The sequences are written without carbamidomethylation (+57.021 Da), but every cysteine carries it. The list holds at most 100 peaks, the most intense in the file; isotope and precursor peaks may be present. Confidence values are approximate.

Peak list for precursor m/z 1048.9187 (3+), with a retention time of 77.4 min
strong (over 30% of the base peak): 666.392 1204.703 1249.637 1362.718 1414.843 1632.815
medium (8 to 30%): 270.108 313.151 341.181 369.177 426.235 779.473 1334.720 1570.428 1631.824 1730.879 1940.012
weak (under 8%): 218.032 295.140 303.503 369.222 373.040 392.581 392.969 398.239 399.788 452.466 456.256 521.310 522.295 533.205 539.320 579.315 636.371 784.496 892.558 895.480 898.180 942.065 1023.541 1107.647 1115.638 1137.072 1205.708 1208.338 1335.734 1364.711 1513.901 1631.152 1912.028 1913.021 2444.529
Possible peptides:
#1 LIWYYRQPEIPGDVPIPSQLLPISPPR [0.90]
Mods: none
Chemical formula: C150H230N36O38
Precursor mass error: +5.4 ppm
Explained intensity: 83%
Backbone bonds with an ion: 13 of 26
Explained peaks: internal-PGD at 270.108; internal-PSQ-H2O at 295.140; internal-PSQ at 313.151; internal-PGDV at 369.177; y3+ at 369.222; internal-IPSQ at 426.235; y4+ at 456.256; internal-PSQLL at 539.320; internal-PGDVPI at 579.315; internal-PIPSQL at 636.371; y6+ at 666.392; y7+ at 779.473; y8+ at 892.558; b6+ at 895.480; b7+ at 1023.541; y10+ at 1107.647; y11+ at 1204.703; y11+ 13C at 1205.708; b9+ at 1249.637; a10+ at 1334.720; a10+ 13C at 1335.734; b10+ at 1362.718; y13+ at 1414.843; y14+ at 1513.901; b13+ at 1631.824; b13+ 13C at 1632.815; b14+ at 1730.879

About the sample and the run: The sample under study is from Schistosoma mansoni. Sample conditions: material: esophageal fragment; time: adult, 45 days after mouse infection. Digest: trypsin.